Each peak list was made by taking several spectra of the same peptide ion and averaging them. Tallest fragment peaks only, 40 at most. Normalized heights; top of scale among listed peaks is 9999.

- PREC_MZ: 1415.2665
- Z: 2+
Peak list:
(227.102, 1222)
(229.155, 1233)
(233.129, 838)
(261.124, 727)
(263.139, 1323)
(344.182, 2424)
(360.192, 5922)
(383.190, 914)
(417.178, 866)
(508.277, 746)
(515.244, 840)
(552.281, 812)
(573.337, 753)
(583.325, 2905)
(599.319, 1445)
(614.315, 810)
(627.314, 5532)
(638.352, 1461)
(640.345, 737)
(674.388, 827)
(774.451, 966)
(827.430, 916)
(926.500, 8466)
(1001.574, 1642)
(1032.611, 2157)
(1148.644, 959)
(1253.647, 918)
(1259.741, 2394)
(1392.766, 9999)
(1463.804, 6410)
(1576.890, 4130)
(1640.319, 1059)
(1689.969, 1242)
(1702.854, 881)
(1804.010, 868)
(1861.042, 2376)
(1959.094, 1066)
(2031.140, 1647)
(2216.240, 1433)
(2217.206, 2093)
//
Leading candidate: ANSELVGQGLGNIIAPFFGGITATAAIAR 90%
Mods: none; Molecular formula: C127H205N35O38; Theoretical neutral mass: 2828.5185 Da; Matched intensity: 41%; Bonds covered: 12 of 28; Protein match: C4-dicarboxylic acid transporter DauA (dauA, P0AFR2); Organism: Escherichia coli
What each peak is: 515.244 -> b5; 614.315 -> b6; 774.451 -> y8; 1001.574 -> y11; 1148.644 -> y12; 1253.647 -> b13; 1392.766 -> y14; 1463.804 -> y15; 1576.890 -> y16; 1689.969 -> y17; 1804.010 -> y18; 1861.042 -> y19; 2031.140 -> y21; 2216.240 -> y23

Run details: The analysed material came from Escherichia coli. How were the ions fragmented? By HCD.